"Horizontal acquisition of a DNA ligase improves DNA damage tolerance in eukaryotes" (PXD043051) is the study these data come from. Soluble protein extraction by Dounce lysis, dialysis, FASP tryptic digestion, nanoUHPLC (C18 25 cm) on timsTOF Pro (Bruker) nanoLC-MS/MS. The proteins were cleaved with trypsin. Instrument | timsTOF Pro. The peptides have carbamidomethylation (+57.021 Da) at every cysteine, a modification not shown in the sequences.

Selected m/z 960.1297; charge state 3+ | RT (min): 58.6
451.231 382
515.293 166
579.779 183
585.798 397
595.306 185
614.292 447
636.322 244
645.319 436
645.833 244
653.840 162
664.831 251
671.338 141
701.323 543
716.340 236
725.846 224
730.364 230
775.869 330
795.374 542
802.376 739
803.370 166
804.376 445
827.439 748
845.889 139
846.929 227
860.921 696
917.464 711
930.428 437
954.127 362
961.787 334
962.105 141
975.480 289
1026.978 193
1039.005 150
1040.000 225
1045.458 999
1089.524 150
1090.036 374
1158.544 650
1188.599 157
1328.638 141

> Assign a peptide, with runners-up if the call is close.
VASTRPTNPTYTCTGLLDQTSYEFR (99%)

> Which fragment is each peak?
[(451.231, "y_3"), (614.292, "y_4"), (701.323, "y_5"), (802.376, "y_6"), (930.428, "y_7"), (1045.458, "y_8"), (1158.544, "y_9"), (579.779, "y_9²⁺"), (636.322, "y_10²⁺"), (1328.638, "y_11"), (664.831, "y_11²⁺"), (795.374, "y_13²⁺"), (845.889, "y_14²⁺"), (515.293, "b_5"), (827.439, "b_8"), (1188.599, "b_11"), (645.319, "b_12²⁺"), (775.869, "b_14²⁺"), (804.376, "b_15²⁺"), (860.921, "b_16²⁺"), (917.464, "b_17²⁺"), (1039.005, "b_19²⁺"), (1089.524, "b_20²⁺"), (585.798, "b_11-H2O²⁺"), (716.340, "b_13-H2O²⁺"), (954.127, "precursor-H2O³⁺")]

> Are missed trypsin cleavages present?
No site was missed.

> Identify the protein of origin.
Uncharacterized protein (XAT740_LOCUS32199, A0A815IDG6, Adineta ricciae), residues 4805 to 4829 (shared; other genes: 1).